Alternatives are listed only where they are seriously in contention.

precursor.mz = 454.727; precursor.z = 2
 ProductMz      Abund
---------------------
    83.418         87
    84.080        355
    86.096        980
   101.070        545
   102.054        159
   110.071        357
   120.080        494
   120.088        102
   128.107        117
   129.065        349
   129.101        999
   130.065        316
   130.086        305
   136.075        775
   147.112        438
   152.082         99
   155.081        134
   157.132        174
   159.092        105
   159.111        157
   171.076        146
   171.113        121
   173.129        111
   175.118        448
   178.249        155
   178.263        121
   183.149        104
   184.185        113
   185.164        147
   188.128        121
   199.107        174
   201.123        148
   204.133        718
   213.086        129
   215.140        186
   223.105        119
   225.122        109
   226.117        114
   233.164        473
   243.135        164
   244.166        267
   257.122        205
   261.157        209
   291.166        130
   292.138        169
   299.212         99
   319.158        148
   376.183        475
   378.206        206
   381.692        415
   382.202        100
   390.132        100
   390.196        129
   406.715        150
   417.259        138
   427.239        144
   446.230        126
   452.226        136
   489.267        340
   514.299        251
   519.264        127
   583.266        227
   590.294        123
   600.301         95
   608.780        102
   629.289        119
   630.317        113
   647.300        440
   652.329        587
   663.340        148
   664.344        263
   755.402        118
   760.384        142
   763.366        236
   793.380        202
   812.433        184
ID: GAQYLGDGK
Reliability: 0.99
PTMs: none | Chemical formula: C39H61N11O14 | Explained intensity: 44% | Cleavages seen: 7 of 8 | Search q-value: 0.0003 | Measured neutral mass: 907.439 Da
Peaks accounted for:
immonium K-NH3 84.080
immonium L/I 86.096
a2 101.070
b2 129.065
y1-H2O 129.101
y1-NH3 130.086
immonium Y 136.075
y1 147.112
y2 204.133
b3 257.122
y3 319.158
y4 376.183
y7-H2O 2+ 381.692
y5 489.267
b6 590.294
y6 652.329
y7-NH3 763.366

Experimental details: Conditions of this sample: organism: Saccharomyces cerevisiae. Proteins were digested with trypsin. How were the ions fragmented? By HCD.